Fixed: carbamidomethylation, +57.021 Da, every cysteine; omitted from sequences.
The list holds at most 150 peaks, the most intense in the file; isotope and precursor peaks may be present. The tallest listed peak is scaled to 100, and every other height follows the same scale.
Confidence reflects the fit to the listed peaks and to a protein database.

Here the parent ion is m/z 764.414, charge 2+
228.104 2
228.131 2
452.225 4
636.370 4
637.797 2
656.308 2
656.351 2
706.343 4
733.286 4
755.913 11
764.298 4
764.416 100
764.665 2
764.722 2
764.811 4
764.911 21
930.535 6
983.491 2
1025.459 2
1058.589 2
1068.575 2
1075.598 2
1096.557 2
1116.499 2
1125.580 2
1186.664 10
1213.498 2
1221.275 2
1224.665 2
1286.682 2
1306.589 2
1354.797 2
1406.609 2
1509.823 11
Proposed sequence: QNVQQGLSQKLER - 90%
Chemical formula: C63H110N22O22
Theoretical neutral mass: 1526.8165 Da
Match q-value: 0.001
Observed mass: 1526.813 Da
Ion assignments: 930.535 -> y8 | 1058.589 -> y9 | 1186.664 -> y10 | 983.491 -> b9 | 1224.665 -> b11 | 452.225 -> b4-H2O | 755.913 -> prec-NH3 2+ | 764.416 -> prec 2+

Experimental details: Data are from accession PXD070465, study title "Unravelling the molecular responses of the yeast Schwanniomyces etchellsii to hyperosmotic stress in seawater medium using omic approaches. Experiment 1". Sample conditions: organism: Schwanniomyces etchellsii; strain: CECT 11406; material: yeast cells. Protein digestion was performed with trypsin. Instrument for these spectra: TripleTOF 6600+.